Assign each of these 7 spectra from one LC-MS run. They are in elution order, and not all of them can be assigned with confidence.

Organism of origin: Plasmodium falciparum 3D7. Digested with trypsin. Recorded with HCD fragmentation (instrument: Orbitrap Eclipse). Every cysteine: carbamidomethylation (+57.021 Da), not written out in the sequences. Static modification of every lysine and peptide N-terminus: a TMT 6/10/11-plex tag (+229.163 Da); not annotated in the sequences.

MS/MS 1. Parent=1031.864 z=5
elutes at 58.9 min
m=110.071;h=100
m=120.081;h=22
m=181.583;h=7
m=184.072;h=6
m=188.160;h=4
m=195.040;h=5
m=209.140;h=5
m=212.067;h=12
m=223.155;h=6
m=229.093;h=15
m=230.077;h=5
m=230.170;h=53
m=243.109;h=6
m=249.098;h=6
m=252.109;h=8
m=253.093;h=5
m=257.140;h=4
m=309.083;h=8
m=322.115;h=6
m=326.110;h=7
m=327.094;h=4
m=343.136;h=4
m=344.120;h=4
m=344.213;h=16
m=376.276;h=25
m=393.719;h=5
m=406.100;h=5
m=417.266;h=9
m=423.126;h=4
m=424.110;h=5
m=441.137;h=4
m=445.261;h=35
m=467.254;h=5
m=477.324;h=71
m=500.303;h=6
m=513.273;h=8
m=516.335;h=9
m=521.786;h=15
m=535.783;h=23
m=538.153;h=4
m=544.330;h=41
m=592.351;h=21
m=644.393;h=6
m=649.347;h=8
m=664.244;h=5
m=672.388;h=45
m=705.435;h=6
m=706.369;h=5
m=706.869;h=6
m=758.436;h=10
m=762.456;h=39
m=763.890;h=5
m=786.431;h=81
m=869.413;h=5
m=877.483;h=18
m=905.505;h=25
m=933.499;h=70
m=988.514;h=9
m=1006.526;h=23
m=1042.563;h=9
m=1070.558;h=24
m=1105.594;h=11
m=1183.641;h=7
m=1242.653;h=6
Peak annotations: 376.276 is y1 +K, 477.324 is y2 +T, 592.351 is y3 +D, 705.435 is y4 +L, 762.456 is y5 +G, 877.483 is y6 +D, 1006.526 is y7 +E, 1105.594 is y8 +V, 1242.653 is y9 +H, 344.213 is b1 +N, 445.261 is b2 +T, 544.330 is b3 +V, 672.388 is b4 +Q, 786.431 is b5 +N, 933.499 is b6 +F, 1070.558 is b7 +H, 535.783 is b7++, 1183.641 is b8 +I, 649.347 is b9++ +N, 706.369 is b10++ +N, 988.514 is y7-H2O, 869.413 is b13-NH3++, 417.266 is a2, 516.335 is a3, 644.393 is a4, 758.436 is a5, 905.505 is a6, 1042.563 is a7, 229.093 is internal NN, 230.077 is internal ND, 243.109 is internal QN, 252.109 is internal HN, 253.093 is internal DH, 343.136 is internal NNN, 344.120 is internal NND, 110.071 is immonium H, 120.081 is immonium F, 230.170 is whole tag, 706.869 is b10++ M+1
Putative peptide: NTVQNFHINNNNDNNNDNNNTQQLQHNNNS[Phospho]DHVEDGLDTK
Probability correct: 0.55
Not ruled out: NTVQNFHINNNNDNNNDNNNT[Phospho]QQLQHNNNSDHVEDGLDTK (0.35)
These differ only in where the modification sits.
Protein: Bromodomain protein, putative (PF3D7_1475600, Q8IK82)

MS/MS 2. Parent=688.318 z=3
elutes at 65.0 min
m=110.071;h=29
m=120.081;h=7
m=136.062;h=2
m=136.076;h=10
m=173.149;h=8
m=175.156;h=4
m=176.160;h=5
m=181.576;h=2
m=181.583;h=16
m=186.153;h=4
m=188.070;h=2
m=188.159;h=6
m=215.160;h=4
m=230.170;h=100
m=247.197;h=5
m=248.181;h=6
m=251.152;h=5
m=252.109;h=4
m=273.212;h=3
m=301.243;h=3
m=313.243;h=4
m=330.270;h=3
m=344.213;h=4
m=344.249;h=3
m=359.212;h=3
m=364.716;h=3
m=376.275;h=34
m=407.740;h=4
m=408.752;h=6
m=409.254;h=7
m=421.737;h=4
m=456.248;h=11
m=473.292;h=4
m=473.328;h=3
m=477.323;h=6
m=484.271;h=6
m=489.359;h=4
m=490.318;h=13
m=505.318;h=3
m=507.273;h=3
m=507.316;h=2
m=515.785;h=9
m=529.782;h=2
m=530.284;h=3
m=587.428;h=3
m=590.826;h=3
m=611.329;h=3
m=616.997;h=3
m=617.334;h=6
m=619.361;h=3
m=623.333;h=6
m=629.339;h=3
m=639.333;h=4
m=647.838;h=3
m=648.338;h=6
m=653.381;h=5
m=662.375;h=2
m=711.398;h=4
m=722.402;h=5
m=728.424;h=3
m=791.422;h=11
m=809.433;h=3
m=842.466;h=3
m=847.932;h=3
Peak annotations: 376.275 is y1 +K, 490.318 is y2 +N, 653.381 is y3 +Y, 251.152 is b2++ +RD, 728.424 is b4 +LN, 364.716 is b4++, 842.466 is b5 +N, 421.737 is b5++, 473.292 is y2-NH3, 722.402 is y4-H3PO4, 809.433 is y5-H3PO4, 484.271 is b2-NH3, 711.398 is b4-NH3, 456.248 is b6-H3PO4++, 529.782 is b7-H3PO4++, 120.081 is immonium F, 136.076 is immonium Y, 230.170 is whole tag, 530.284 is b7-H3PO4++ M+1
Putative peptide: RDLNNS[Phospho]FSS[Phospho]YNK
Probability correct: 0.80
Not ruled out: RDLNNS[Phospho]FS[Phospho]SYNK (0.15)
These differ only in where the modification sits.
Protein: Uncharacterized protein (PF3D7_1239800, Q8I525)

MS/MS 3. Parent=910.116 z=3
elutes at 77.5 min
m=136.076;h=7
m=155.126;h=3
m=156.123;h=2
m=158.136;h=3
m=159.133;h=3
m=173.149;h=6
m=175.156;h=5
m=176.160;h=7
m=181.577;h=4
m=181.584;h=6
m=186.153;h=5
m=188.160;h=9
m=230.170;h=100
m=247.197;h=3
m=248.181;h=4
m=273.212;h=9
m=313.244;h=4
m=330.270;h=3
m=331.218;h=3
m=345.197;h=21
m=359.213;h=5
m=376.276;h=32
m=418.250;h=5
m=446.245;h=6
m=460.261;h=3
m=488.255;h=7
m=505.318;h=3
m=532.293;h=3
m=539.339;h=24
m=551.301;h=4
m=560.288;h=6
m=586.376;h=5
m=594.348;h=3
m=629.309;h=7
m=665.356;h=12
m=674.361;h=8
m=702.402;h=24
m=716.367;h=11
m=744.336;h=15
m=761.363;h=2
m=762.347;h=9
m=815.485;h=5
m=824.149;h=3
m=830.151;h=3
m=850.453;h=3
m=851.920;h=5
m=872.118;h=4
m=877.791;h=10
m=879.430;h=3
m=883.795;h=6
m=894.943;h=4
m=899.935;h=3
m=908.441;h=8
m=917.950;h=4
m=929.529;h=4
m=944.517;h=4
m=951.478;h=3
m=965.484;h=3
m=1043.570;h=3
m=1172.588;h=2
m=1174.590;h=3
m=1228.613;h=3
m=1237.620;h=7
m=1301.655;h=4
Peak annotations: 376.276 is y1 +K, 539.339 is y2 +Y, 702.402 is y3 +Y, 815.485 is y4 +I, 929.529 is y5 +N, 1043.570 is y6 +N, 1301.655 is y8 +EE, 345.197 is b1 +D, 446.245 is b2 +T, 560.288 is b3 +N, 629.309 is b4-H3PO4, 744.336 is b5-H3PO4, 551.301 is b6-H3PO4++, 665.356 is b8-H3PO4++, 908.441 is b12-H3PO4++, 418.250 is a2, 532.293 is a3, 586.376 is internal DKI, 136.076 is immonium Y, 230.170 is whole tag
Putative peptide: DTNS[Phospho]DKIDEENNIYYK
Probability correct: 0.99
Monoisotopic mass: 2727.3249 Da
Backbone bonds with an ion: 10 of 15
Protein: Bromodomain protein, putative (PF3D7_1234100, Q8I581)

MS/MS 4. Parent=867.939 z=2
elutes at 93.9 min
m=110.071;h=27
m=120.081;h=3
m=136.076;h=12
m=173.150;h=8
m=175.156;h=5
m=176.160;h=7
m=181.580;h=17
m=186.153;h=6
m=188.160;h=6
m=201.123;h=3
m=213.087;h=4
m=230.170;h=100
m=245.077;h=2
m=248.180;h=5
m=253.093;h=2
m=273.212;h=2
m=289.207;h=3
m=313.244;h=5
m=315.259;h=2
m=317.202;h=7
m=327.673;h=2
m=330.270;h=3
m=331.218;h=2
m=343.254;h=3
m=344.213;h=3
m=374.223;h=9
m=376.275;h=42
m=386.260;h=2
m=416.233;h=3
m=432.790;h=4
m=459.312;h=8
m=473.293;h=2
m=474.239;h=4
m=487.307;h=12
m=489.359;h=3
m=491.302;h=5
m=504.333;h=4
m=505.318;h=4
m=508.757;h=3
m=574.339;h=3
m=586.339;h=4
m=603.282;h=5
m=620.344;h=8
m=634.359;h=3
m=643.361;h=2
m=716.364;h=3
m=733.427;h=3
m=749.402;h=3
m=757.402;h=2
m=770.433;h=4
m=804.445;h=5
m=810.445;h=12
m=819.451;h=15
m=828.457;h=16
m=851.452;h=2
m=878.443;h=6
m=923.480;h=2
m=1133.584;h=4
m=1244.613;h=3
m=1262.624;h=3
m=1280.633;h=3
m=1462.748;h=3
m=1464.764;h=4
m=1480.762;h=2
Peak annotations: 376.275 is y1 +K, 491.302 is y2 +D, 620.344 is y3 +E, 733.427 is y4 +I, 317.202 is b1 +S, 374.223 is b2 +G, 487.307 is b3 +I, 574.339 is b4 +S, 473.293 is y2-H2O, 643.361 is b5-H3PO4, 757.402 is b6-H3PO4, 289.207 is a1, 459.312 is a3, 120.081 is immonium F, 230.170 is whole tag
Putative peptide: SGISS[Phospho]NFIEDK
Probability correct: 0.95
Monoisotopic mass: 1733.8643 Da
Backbone bonds with an ion: 8 of 10
Protein: Uncharacterized protein (PF3D7_1312800, Q8IEJ4)

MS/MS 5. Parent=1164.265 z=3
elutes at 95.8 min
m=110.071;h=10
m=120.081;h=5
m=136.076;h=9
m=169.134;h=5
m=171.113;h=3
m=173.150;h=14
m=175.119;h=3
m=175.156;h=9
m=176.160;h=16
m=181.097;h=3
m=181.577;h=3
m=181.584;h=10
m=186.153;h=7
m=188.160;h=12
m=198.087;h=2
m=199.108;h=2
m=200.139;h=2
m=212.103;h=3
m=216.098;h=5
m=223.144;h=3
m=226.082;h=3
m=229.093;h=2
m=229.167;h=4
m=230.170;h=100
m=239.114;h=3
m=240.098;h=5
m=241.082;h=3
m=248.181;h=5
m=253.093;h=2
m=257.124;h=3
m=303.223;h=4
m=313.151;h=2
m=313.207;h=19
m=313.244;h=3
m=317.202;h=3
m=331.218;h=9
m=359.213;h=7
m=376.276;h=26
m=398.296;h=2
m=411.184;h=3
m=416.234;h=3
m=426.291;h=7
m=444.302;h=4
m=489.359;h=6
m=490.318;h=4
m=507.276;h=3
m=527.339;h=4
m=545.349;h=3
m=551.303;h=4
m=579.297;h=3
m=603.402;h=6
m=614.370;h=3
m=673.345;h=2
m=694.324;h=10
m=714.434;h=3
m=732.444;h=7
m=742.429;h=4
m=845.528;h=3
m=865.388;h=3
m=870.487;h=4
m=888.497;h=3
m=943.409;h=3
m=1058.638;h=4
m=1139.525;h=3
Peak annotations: 376.276 is y1 +K, 489.359 is y2 +L, 603.402 is y3 +N, 732.444 is y4 +E, 845.528 is y5 +I, 1058.638 is y7 +NV, 331.218 is b1 +T, 444.302 is b2 +L, 545.349 is b3 +T, 888.497 is b6 +SQQ, 714.434 is y4-H2O, 426.291 is b2-H2O, 527.339 is b3-H2O, 614.370 is b4-H2O, 742.429 is b5-H2O, 870.487 is b6-H2O, 303.223 is a1, 313.151 is internal PNT, 230.170 is whole tag
Putative peptide: TLTSQQQPT[Phospho]PVPNTERTEDNVIENLK
Probability correct: 0.40
Not ruled out: TLTSQQQPTPVPNTERT[Phospho]EDNVIENLK (0.15); TLTS[Phospho]QQQPTPVPNTERTEDNVIENLK (0.15); TLTSQQQPTPVPNT[Phospho]ERTEDNVIENLK (0.15)
These differ only in where the modification sits.
Protein: Kelch domain-containing protein, putative (PF3D7_1125800, Q8IIA6)

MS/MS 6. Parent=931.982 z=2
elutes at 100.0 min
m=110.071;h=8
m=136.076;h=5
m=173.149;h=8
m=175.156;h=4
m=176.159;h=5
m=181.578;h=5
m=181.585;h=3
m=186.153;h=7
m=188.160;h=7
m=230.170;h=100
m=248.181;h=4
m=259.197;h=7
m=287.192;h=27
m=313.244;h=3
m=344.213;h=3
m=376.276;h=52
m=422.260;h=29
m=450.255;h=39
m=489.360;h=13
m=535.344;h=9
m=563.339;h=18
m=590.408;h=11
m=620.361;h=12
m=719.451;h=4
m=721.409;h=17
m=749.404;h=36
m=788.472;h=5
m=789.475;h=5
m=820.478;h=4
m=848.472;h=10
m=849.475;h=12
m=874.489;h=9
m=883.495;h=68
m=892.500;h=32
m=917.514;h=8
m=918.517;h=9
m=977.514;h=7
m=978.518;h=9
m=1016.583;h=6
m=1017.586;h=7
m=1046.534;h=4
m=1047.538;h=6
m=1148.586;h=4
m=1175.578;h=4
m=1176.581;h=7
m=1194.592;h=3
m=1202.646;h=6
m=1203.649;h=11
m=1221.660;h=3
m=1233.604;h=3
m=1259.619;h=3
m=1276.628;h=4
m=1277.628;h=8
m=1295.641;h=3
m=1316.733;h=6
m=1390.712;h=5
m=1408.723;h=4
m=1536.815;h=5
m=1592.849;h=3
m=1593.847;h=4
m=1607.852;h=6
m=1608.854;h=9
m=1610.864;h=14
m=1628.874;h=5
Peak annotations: 376.276 is y1 +K, 489.360 is y2 +I, 590.408 is y3 +T, 719.451 is y4 +E, 287.192 is b1 +G, 450.255 is b2 +Y, 563.339 is b3 +L, 620.361 is b4 +G, 749.404 is b5 +E, 848.472 is b6 +V, 977.514 is b7 +E, 788.472 is y5-H3PO4, 917.514 is y6-H3PO4, 1016.583 is y7-H3PO4, 1202.646 is y9-H3PO4, 1046.534 is b8-H3PO4, 1175.578 is b9-H3PO4, 1276.628 is b10-H3PO4, 259.197 is a1, 422.260 is a2, 535.344 is a3, 721.409 is a5, 820.478 is a6, 136.076 is immonium Y, 230.170 is whole tag, 789.475 is y5-H3PO4 M+1, 918.517 is y6-H3PO4 M+1
Putative peptide: GYLGEVES[Phospho]ETIK
Probability correct: 0.99
Monoisotopic mass: 1861.9480 Da
Backbone bonds with an ion: 11 of 11
Protein: Plasmodium RESA N-terminal domain-containing protein (PF3D7_0936800, Q8I2F2)

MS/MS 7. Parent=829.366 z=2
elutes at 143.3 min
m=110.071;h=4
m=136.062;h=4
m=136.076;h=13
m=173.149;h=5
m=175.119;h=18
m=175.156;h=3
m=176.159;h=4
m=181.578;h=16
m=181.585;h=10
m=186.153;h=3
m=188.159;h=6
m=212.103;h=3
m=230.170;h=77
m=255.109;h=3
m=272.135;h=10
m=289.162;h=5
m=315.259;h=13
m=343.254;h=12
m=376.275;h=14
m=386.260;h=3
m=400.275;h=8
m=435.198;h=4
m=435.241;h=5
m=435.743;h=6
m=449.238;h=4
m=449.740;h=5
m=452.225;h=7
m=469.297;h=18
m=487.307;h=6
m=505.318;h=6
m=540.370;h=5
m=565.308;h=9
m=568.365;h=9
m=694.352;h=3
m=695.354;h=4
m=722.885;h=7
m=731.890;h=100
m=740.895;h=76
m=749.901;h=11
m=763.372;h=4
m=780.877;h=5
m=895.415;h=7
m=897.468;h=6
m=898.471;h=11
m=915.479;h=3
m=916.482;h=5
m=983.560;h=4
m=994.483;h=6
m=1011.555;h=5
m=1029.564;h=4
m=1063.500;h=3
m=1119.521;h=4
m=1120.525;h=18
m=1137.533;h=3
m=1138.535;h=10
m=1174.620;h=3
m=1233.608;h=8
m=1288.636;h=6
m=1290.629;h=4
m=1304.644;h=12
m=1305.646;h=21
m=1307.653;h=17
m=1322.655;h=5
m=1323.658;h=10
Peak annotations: 175.119 is y1 +R, 289.162 is y2 +N, 452.225 is y3 +Y, 565.308 is y4 +I, 694.352 is y5 +E, 343.254 is b1 +I, 400.275 is b2 +G, 272.135 is y2-NH3, 435.198 is y3-NH3, 763.372 is y6-H3PO4, 469.297 is b3-H3PO4, 568.365 is b4-H3PO4, 315.259 is a1, 136.076 is immonium Y, 230.170 is whole tag
Putative peptide: IGS[Phospho]VMS[Phospho]EIYNR
Probability correct: 0.99
Monoisotopic mass: 1656.7187 Da
Backbone bonds with an ion: 7 of 10
Protein: Uncharacterized protein (PF3D7_0606000, C6KSQ8)